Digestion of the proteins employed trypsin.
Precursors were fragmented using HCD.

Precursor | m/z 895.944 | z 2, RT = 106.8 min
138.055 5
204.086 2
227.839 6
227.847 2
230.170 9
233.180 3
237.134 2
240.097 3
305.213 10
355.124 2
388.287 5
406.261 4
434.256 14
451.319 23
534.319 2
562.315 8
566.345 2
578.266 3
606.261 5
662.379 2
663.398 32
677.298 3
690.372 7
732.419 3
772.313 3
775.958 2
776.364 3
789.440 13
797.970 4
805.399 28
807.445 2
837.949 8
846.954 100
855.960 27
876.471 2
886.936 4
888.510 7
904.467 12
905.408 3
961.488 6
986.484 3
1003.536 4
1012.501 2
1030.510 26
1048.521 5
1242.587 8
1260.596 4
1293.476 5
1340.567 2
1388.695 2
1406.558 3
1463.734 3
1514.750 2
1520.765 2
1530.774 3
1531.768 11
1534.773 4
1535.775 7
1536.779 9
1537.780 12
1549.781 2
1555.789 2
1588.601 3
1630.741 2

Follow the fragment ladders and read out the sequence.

With m/z 895.944 and charge 2+, the precursor has a neutral mass of 1789.873 Da.

The y ions, taken from the C-terminus, build up from water plus a proton (19.018):
y1 451.319: +432.301 = K(+304.21)
y2 566.345: +115.026 = D
y3 663.398: +97.053 = P
y ion 986.484: +323.086 = maybe C(+57.02) + Y; order not shown
Spacing between the final y ion and MH+: 804.40 = a gap, not read here

b series, read from the N-terminus, starting from a proton (1.007):
b1 434.256: +433.249 = E with the terminal +304.21
b2 562.315: +128.059 = Q
b3 690.372: +128.057 = Q
b4 805.399: +115.027 = D
b5 904.467: +99.068 = V
b6 961.488: +57.021 = G
b ion 1340.567: +379.079 = a gap, not read here
Mass difference, last b ion to MH+ minus H2O: 432.30 = K(+304.21)

From b 961.488, y 663.398 and the neutral mass: 167.00 = S(+79.97)

The assignment is (+304.21)-EQQDVGS(+79.97)PDK(+304.21), and calculation gives its mass as 1789.874 Da.

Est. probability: 99%
Marked peaks: 305.21 [tag ion]; 406.26 [a(1)]; 434.26 [b(1)]; 451.32 [y(1)]; 534.32 [a(2)]; 562.32 [b(2)]; 566.35 [y(2)]; 662.38 [a(3)]; 663.40 [y(3)]; 690.37 [b(3)]; 732.42 [y(4)-H3PO4]; 789.44 [y(5)-H3PO4]; 805.40 [b(4)]; 846.95 [p-H3PO4 2+]; 876.47 [a(5)]; 886.94 [p-H2O 2+]; 888.51 [y(6)-H3PO4]; 904.47 [b(5)]; 961.49 [b(6)]; 986.48 [y(6)]; 1003.54 [y(7)-H3PO4]; 1030.51 [b(7)-H3PO4]; 1242.59 [b(9)-H3PO4]; 1340.57 [b(9)]